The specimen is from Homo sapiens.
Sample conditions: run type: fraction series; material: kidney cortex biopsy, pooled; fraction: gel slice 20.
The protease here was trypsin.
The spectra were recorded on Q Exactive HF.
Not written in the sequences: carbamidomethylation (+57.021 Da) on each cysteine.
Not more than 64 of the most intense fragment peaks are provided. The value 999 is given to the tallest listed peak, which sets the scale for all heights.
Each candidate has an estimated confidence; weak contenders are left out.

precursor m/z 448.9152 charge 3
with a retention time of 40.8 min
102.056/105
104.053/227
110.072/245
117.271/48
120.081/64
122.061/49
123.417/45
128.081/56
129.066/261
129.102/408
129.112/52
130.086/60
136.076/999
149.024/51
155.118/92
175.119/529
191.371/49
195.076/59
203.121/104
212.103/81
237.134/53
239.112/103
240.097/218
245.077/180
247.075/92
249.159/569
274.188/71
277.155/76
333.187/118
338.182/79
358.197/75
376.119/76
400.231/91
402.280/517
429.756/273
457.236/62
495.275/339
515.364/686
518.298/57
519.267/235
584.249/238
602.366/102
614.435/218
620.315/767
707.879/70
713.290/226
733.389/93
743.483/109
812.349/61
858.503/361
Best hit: QQVMDEVIKVR (0.99)
Precursor error: +0.5 ppm
Protein: Mitochondrial calcium uniporter regulator 1 (MCUR1, Q96AQ8)
Position in protein: 258-268
Protein's organism: Homo sapiens
Neutral mass: 1343.724 Da
Ion assignments: 175.119 [y1+], 274.188 [y2+], 402.280 [y3+], 515.364 [y4+], 614.435 [y5+], 743.483 [y6+], 858.503 [y7+], 429.756 [y7++], 495.275 [y8++], 239.112 [b2-H2O+], 240.097 [b2-NH3+], 338.182 [b3-H2O+], 584.249 [b5-H2O+], 713.290 [b6-H2O+], 245.077 [internal-DE], 247.075 [internal-MD], 376.119 [internal-MDE], 102.056 [E immonium], 104.053 [M immonium], 129.112 [R immonium]